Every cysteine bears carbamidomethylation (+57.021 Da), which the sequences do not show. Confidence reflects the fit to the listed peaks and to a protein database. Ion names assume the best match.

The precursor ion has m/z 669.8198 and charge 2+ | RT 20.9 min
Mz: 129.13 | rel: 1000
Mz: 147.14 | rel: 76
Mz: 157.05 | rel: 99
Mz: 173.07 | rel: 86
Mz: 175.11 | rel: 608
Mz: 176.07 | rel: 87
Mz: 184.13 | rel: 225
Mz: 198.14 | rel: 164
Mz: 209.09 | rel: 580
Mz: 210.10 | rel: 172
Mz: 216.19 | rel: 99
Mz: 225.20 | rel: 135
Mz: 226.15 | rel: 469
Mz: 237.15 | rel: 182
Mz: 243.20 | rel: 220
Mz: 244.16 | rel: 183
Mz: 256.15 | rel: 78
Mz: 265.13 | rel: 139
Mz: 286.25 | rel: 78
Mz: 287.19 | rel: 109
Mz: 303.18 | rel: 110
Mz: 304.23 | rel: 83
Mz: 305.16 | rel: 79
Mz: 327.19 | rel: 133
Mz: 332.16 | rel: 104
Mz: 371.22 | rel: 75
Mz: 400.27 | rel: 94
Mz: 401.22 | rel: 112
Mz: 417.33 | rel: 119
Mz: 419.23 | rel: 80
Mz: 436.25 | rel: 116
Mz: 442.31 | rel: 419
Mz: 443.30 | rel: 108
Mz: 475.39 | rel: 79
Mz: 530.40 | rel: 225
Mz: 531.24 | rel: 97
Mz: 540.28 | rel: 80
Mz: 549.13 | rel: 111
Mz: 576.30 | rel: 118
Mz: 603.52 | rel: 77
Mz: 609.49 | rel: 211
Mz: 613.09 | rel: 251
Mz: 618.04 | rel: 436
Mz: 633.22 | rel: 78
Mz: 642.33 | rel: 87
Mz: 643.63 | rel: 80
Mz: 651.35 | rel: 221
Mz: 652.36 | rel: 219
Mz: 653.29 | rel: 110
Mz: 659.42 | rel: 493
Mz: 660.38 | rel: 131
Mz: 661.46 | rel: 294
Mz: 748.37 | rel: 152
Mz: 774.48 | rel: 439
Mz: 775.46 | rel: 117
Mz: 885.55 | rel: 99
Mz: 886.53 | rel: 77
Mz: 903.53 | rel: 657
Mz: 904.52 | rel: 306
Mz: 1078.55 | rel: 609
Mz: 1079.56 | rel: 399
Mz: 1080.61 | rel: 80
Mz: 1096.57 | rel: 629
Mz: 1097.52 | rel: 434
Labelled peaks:
- 175.11: y1
- 903.53: y8
- 216.19: b2
- 436.25: b4
- 157.05: y1-H2O
- 885.55: y8-H2O
- 198.14: b2-H2O
- 419.23: b4-NH3
- 904.52: y8 13C
Peptide matches:
1. QSYGKPNGTCAR (highly likely)
Modifications: only the fixed ones; Elemental formula: C54H87N19O19S; Error: +7.8 ppm; Share of listed intensity explained: 16%; Cleavages seen: 3 of 11; Residues whose order the peaks leave open: Q1-S2, Y3-G4, K5-A11

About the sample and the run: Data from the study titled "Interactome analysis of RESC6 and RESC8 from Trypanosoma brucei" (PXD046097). Sample origin: Trypanosoma brucei. Conditions of this sample: strain: procyclic form 29-13; material: mitochondrial extract; extract: streptavidin pulldown of biotinylated proteins; genotype: parental (no TurboID). For digestion, trypsin was used. The measurements used Orbitrap Fusion Lumos as the mass spectrometer and HCD for fragmentation. Low-resolution MS/MS; allow 0.5 m/z on fragment masses.